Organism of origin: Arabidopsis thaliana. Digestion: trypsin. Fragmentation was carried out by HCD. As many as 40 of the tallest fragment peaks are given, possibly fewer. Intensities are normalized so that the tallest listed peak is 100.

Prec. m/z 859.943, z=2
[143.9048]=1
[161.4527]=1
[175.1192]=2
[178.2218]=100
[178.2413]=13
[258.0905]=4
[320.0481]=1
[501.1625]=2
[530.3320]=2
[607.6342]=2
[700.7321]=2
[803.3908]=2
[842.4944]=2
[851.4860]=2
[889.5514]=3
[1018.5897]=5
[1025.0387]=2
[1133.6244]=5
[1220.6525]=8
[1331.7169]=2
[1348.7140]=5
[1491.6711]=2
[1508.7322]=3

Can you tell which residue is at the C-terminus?
R = arginine.

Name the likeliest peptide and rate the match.
IPC[+57.0215]QSN[+0.9840]EFVLELLR (very strong, 99%)

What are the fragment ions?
[(1220.6525, "y10"), (1018.5897, "y8"), (1133.6244, "y9"), (1348.7140, "y11"), (889.5514, "y7"), (1508.7322, "y12"), (175.1192, "y1"), (803.3908, "y13 2+"), (530.3320, "y4")]

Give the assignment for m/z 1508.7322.
That's y12 at m/z 1508.7322, in other words the last 12 residues (CQSNEFVLELLR), charge 1+.

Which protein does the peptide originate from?
Nucleolar protein 56 (AT9943_LOCUS4049, A0A7G2E185), residues 1201 to 1214 (other genes whose proteins hold it: 1).

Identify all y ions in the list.
y1, y4, y7, y8, y9, y10, y11, y12 and y13.

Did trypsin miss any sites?
The peptide contains none.